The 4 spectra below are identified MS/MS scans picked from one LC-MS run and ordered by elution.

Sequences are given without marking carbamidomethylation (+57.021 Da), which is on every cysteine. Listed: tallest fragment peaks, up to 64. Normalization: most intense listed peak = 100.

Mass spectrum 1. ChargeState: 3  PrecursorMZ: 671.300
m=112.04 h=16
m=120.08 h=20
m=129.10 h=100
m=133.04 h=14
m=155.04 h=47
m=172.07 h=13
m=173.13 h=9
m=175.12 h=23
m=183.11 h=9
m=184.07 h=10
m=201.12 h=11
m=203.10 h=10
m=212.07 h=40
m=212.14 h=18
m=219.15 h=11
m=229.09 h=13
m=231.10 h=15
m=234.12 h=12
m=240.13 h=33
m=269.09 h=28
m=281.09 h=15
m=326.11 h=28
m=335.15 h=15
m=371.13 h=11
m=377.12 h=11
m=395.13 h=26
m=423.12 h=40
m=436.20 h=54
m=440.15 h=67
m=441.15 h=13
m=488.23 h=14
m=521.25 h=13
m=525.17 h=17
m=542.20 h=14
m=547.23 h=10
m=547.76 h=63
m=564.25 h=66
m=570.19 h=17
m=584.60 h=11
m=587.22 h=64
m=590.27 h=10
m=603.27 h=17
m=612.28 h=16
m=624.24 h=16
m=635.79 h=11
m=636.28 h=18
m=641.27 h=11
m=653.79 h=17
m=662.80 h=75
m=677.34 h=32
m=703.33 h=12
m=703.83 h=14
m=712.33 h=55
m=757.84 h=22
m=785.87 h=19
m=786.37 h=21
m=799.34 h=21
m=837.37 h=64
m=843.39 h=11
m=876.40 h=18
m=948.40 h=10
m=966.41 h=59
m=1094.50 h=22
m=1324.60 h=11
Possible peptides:
1) [Acetyl]-NGNNFVTEKECLQTCR [probable]
Assigned peaks: 662.80 (y(10)^2); 564.25 (y(4)); 837.37 (y(6)); 547.76 (y(8)^2); 966.41 (y(7)); 712.33 (y(11)^2); 436.20 (y(3)); 677.34 (y(5)); 175.12 (y(1)); 1094.50 (y(8)); 786.37 (y(12)^2 M+1); 120.08 (imm(F)); 785.87 (y(12)^2); 653.79 (y(10)-18^2); 603.27 (y(9)-18^2); 612.28 (y(9)^2); 231.10 (internal TE); 335.15 (y(2)); 488.23 (internal TEKE); 133.04 (imm(C(cam))); 703.83 (y(11)-17^2); 172.07 (internal GN); 229.09 (internal NN); 703.33 (y(11)-18^2); 1324.60 (y(10)); 201.12 (internal VT); 203.10 (internal TE-28); 948.40 (y(7)-18); 547.23 (y(4)-17); 173.13 (internal VT-28); 183.11 (internal VT-18)

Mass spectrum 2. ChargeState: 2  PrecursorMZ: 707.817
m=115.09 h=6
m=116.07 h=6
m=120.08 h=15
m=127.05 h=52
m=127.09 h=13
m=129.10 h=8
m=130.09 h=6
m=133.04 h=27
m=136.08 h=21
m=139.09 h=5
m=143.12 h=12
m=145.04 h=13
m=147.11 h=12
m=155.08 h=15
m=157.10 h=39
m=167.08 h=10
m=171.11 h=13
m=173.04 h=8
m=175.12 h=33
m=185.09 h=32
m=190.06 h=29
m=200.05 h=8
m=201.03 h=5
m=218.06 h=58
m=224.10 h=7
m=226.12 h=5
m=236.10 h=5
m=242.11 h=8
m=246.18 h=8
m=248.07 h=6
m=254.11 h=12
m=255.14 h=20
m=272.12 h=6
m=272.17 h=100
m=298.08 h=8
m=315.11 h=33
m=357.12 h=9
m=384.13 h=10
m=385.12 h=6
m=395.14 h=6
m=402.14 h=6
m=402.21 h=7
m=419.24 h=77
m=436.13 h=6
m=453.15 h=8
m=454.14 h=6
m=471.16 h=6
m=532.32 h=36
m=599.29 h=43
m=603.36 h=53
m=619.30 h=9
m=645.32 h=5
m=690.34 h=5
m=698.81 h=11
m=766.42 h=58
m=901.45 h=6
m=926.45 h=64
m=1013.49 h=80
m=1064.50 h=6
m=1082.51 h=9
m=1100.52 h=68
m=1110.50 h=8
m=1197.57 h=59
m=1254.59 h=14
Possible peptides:
1) CGPSSCYALFPR [confident]
Assigned peaks: 272.17 (y(2)); 1013.49 (y(8)); 419.24 (y(3)); 1100.52 (y(9)); 926.45 (y(7)); 1197.57 (y(10)); 218.06 (b(2)); 766.42 (y(6)); 603.36 (y(5)); 599.29 (y(10)^2); 157.10 (internal PS-28); 532.32 (y(4)); 175.12 (y(1)); 315.11 (b(3)); 185.09 (internal PS); 190.06 (a(2)); 133.04 (a(1)); 136.08 (imm(Y)); 255.14 (y(2)-17); 120.08 (imm(F)); 155.08 (internal GP); 1254.59 (y(11)); 127.09 (internal GP-28); 254.11 (internal PSS-18); 698.81 (p-18^2); 384.13 (b(4)-18); 167.08 (internal PS-18); 1082.51 (y(9)-18); 200.05 (b(2)-18); 242.11 (internal GPS); 224.10 (internal GPS-18); 402.21 (y(3)-17); 395.14 (internal CYA); 471.16 (b(5)-18); 248.07 (internal SC); 272.12 (internal PSS); 402.14 (b(4))

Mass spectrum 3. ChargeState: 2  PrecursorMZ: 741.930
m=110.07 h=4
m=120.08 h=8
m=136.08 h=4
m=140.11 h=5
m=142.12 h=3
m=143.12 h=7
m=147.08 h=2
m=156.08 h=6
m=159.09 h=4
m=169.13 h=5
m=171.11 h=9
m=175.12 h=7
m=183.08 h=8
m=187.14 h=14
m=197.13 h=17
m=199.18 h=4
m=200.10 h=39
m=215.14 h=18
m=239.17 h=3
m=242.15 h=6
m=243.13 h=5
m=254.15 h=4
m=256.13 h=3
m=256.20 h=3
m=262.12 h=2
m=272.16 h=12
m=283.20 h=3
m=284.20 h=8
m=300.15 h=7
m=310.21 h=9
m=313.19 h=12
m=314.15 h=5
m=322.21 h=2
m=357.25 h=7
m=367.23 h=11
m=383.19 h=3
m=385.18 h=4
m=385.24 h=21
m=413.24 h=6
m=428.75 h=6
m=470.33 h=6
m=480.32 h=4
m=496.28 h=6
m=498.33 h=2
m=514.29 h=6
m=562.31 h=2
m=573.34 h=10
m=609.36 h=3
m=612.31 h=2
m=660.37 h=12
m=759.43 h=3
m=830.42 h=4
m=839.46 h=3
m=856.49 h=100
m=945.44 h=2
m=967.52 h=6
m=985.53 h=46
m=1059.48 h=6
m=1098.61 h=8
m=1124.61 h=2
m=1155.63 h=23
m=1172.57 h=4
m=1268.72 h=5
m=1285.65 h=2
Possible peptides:
1) LTLGIEPVSPTSLR [confident]
Assigned peaks: 856.49 (y(8)); 985.53 (y(9)); 1155.63 (y(11)); 385.24 (b(4)); 215.14 (b(2)); 197.13 (b(2)-18); 187.14 (a(2)); 272.16 (internal TLG); 660.37 (y(6)); 367.23 (b(4)-18); 573.34 (y(5)); 171.11 (internal LG); 310.21 (b(3)-18); 284.20 (internal LGI); 1098.61 (y(10)); 357.25 (a(4)); 175.12 (y(1)); 143.12 (internal LG-28); 300.15 (internal GIE); 967.52 (y(9)-18); 413.24 (internal LGIE); 428.75 (y(8)^2); 470.33 (a(5)); 1268.72 (y(12)); 243.13 (internal IE); 480.32 (b(5)-18); 254.15 (internal TLG-18); 609.36 (b(6)-18); 839.46 (y(8)-17); 498.33 (b(5))
Apparently also in the isolation window: AQIINDAFNLASAH, charge 2, m/z 742.88; its peaks: 156.08 (y(1)); 200.10 (b(2)); 313.19 (b(3)); 314.15 (y(3)); 385.18 (y(4)); 612.31 (y(6)); 945.44 (y(9)); 1059.48 (y(10)); 1172.57 (y(11)); 1285.65 (y(12))

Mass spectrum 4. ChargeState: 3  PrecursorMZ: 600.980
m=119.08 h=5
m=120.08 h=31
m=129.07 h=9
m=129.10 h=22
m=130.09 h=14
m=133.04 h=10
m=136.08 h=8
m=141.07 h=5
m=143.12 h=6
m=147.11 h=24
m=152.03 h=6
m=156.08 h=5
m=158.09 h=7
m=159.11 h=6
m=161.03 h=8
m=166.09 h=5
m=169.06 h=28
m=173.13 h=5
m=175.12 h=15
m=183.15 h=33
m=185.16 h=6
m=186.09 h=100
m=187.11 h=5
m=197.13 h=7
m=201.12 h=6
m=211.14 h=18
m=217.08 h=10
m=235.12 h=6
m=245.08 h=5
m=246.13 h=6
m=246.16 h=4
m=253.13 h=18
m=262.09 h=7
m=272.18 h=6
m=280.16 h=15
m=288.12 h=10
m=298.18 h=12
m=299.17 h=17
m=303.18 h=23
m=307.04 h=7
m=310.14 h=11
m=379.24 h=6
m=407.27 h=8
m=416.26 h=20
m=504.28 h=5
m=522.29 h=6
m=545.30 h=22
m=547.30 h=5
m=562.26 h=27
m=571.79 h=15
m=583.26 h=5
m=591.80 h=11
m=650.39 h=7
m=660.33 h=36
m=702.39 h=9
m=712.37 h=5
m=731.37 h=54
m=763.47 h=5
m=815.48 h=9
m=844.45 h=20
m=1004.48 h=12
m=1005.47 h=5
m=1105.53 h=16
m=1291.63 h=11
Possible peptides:
1) GQLPISVTCIADEIGAR isolated at M+1 [probable]
Assigned peaks: 186.09 (b(2)); 731.37 (y(7)); 660.33 (y(6)); 183.15 (internal LP-28); 169.06 (b(2)-17); 303.18 (y(3)); 545.30 (y(5)); 844.45 (y(8)); 416.26 (y(4)); 211.14 (internal LP); 299.17 (b(3)); 1105.53 (y(10)); 280.16 (internal PIS-18); 175.12 (y(1)); 298.18 (internal PIS); 1004.48 (y(9)); 1291.63 (y(12)); 133.04 (imm(C(cam))); 217.08 (internal DE-28); 129.07 (internal GA); 262.09 (internal TC); 158.09 (a(2)); 159.11 (internal SV-28); 201.12 (internal IS); 173.13 (internal IS-28); 245.08 (internal DE); 187.11 (internal SV); 246.16 (y(2))

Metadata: The sample analysed here came from Homo sapiens. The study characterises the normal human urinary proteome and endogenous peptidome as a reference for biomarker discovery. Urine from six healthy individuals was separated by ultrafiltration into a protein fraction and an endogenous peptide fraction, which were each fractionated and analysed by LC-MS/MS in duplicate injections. Sample details: material: urine; clinical group: healthy; extract: protein fraction (ultrafiltration retentate, digested); fraction: fraction 3-5; method: LC-MS/MS, Q Exactive. Frag. method: HCD.